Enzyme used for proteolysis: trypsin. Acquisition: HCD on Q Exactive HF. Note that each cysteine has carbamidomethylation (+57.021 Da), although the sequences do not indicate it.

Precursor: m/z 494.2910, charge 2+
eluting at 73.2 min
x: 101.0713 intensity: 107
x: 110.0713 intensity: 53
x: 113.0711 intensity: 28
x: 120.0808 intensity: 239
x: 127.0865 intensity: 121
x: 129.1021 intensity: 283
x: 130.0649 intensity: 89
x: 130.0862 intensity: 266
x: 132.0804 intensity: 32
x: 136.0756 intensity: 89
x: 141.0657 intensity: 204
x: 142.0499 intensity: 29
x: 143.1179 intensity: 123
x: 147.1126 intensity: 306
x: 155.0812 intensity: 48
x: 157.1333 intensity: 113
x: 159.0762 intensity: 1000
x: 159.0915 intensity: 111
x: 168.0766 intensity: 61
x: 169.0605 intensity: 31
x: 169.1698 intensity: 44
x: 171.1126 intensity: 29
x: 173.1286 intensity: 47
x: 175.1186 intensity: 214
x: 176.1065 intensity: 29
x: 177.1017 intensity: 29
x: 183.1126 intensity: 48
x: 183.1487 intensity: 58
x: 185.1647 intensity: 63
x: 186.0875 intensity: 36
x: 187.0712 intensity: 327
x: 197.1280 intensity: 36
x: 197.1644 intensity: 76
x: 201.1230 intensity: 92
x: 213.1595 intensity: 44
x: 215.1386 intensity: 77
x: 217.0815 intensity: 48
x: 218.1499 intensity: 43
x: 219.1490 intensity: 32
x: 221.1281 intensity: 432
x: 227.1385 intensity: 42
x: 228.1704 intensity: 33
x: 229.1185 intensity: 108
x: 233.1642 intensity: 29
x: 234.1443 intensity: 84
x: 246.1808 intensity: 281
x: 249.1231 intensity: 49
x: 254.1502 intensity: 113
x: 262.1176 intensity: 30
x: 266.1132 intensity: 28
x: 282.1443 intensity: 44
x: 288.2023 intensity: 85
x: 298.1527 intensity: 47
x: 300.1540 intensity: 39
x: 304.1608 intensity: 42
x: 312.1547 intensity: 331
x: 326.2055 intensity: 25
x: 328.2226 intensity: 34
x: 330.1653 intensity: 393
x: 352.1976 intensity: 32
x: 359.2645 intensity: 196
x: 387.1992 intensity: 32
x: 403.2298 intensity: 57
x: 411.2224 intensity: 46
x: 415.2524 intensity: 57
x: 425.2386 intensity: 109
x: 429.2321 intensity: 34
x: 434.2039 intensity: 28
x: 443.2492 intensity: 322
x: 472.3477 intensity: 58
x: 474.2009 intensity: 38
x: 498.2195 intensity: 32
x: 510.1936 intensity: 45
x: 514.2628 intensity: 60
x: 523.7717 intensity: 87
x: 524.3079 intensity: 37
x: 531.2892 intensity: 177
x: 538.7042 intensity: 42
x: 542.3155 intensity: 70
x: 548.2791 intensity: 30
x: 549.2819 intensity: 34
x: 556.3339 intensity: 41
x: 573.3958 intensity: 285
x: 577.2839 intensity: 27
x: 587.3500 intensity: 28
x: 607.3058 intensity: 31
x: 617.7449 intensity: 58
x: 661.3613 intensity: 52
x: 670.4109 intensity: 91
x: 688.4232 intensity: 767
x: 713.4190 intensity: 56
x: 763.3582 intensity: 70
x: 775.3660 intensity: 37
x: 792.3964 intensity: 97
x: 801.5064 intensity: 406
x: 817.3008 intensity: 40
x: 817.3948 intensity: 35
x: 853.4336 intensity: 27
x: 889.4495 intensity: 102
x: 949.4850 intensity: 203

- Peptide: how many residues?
  9 residues long.

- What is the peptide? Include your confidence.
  {"DAIDTIIVK": "99%"}

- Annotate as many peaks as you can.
  129.1021 → y1-H2O
130.0862 → y1-NH3
147.1126 → y1
159.0762 → a2
169.0605 → b2-H2O
187.0712 → b2
228.1704 → y2-H2O
246.1808 → y2
282.1443 → b3-H2O
300.1540 → b3
312.1547 → internal IDT-H2O
328.2226 → internal TII
330.1653 → internal IDT
359.2645 → y3
443.2492 → internal IDTI
472.3477 → y4
498.2195 → b5-H2O
573.3958 → y5
670.4109 → y6-H2O
688.4232 → y6
801.5064 → y7

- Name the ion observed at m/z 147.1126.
  m/z 147.1126: y1, the last residue (K), charge 1+.

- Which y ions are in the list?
  y1, y2, y3, y4, y5, y6 and y7.

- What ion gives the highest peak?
  m/z 159.0762 represents a2, namely the first 2 residues (DA), charge 1+, minus CO.

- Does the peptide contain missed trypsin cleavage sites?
  Zero missed sites.